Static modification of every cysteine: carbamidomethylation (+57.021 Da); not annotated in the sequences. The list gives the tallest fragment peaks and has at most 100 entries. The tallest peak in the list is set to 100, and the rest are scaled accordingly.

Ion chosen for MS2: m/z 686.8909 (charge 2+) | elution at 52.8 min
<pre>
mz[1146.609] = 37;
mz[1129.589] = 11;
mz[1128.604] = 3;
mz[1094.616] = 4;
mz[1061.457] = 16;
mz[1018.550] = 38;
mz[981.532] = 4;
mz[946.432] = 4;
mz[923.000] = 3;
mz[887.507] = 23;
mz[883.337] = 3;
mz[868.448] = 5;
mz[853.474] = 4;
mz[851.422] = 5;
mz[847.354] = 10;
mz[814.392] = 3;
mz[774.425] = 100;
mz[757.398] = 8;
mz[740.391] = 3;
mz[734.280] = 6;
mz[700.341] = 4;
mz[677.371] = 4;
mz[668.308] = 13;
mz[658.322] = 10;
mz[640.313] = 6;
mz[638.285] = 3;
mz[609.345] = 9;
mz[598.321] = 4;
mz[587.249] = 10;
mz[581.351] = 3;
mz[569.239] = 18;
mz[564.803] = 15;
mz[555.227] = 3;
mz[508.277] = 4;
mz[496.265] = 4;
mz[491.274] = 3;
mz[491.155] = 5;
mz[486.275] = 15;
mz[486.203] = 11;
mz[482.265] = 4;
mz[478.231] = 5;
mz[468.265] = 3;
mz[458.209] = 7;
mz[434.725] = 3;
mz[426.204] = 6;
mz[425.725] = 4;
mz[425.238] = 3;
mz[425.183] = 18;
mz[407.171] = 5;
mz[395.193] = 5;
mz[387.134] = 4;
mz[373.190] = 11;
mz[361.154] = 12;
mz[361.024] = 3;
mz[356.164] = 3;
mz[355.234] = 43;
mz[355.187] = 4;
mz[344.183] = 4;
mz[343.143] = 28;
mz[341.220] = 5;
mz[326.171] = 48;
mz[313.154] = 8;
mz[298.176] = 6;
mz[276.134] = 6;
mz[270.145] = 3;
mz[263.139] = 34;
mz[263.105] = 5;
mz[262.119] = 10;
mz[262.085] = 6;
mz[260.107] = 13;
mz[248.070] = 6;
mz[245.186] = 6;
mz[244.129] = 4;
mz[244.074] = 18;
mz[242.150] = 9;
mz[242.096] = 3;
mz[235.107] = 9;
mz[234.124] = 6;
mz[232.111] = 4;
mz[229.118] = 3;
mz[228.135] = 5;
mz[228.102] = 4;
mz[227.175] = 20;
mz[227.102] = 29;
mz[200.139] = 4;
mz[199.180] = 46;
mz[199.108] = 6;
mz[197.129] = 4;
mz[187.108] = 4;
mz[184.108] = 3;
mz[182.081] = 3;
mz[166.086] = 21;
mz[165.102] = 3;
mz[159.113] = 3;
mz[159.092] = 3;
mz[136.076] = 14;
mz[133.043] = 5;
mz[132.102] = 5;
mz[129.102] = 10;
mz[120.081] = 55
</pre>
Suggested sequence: LIQMIPRQNLF
Conf.: 99%
PTMs: none
Molecular formula: C63H105N17O15S
Calculated mass: 1371.7697 Da
Precursor error: -1.8 ppm
Share of listed intensity explained: 46%
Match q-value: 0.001
From protein: Dimethyladenosine transferase 2, mitochondrial (TFB2M, Q9H5Q4)
Location: 298-308
Species: Homo sapiens
Measured neutral mass: 1371.767 Da
Assignments:
y1: 166.086
y5: 677.371
y6: 774.425
y7: 887.507
y8: 1018.550
y9: 1146.609
b2: 227.175
b3: 355.234
b4: 486.275
b9: 1094.616
y6-NH3: 757.398
y9-NH3: 1129.589
b4-H2O: 468.265
b5-H2O: 581.351
a2: 199.180
internal-NL-CO: 200.139
internal-NL: 228.135
internal-QM-CO: 232.111
internal-IQ: 242.150
internal-QM: 260.107
internal-IQM: 373.190
internal-PRQN: 496.265
internal-PRQNL: 609.345
imm. F: 120.081
Likely also present: SCNEKDIVDFF/2 at m/z 687.31, with b2 248.070, y2 313.154, b4 491.155, b6 734.280, b8 946.432, b9 1061.457

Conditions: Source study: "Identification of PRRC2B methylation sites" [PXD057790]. Taxon: Homo sapiens. Recorded for this sample: strain: HEK 293T; extract: chymotrypsin digest. Digestion: chymotrypsin. Recorded with HCD fragmentation (instrument: Q Exactive).